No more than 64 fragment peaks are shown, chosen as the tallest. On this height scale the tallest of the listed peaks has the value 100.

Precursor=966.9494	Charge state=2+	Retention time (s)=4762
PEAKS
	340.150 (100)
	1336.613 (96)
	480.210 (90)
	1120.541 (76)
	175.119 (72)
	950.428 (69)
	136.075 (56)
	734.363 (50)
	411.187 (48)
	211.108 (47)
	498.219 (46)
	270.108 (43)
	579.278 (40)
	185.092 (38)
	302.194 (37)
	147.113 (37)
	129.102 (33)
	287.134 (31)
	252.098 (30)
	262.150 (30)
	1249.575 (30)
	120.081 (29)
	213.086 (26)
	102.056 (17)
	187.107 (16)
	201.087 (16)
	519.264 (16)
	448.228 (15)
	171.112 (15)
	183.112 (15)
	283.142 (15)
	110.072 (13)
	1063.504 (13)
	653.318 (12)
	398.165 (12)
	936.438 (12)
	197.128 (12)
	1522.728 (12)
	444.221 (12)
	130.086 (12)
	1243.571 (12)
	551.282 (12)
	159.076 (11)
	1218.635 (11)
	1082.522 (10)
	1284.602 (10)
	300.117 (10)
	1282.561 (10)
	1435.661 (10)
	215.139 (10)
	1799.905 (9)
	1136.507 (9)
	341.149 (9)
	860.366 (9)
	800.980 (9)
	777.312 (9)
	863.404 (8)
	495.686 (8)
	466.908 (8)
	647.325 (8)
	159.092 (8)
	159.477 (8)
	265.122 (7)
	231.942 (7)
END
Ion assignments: 175.119: y1 +R, 262.150: y2 +S, 448.228: y3 +W, 519.264: y4 +A, 647.325: y5 +Q, 734.363: y6 +S, 863.404: y7 +E, 950.428: y8 +S, 1063.504: y9 +L, 1120.541: y10 +G, 1249.575: y11 +E, 1336.613: y12 +S, 1435.661: y13 +V, 1522.728: y14 +S, 211.108: b2 +[Gln->pyro-Glu]-QV, 340.150: b3 +E, 411.187: b4 +A, 498.219: b5 +S, 480.210: b5-H2O, 579.278: b6-H2O, 183.112: a2, 159.076: int. AS, 171.112: int. GL, 187.107: int. SV, 201.087: int. EA, 287.134: int. SQA, 102.056: imm(E), 159.092: imm(W)
Possible identities:
#1 [Gln->pyro-Glu]-QVEASVSEGLSESQAWSR (0.99)
Modifications: cyclisation to pyroglutamate on the N-terminus | Theoretical neutral mass: 1931.8861 Da | Share of listed intensity explained: 62% | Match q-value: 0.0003 | Protein: Photosystem II CP47 reaction center protein (psbB, A0A6B9XNA4) | Protein positions: 287-304 | Species: Phaeodactylum tricornutum | Neutral mass: 1931.884 Da | Order not shown by the fragments: Q1-V2

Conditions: Sample: Phaeodactylum tricornutum. Protease for the digest: trypsin. MS2 spectra: HCD, acquired on Q Exactive HF.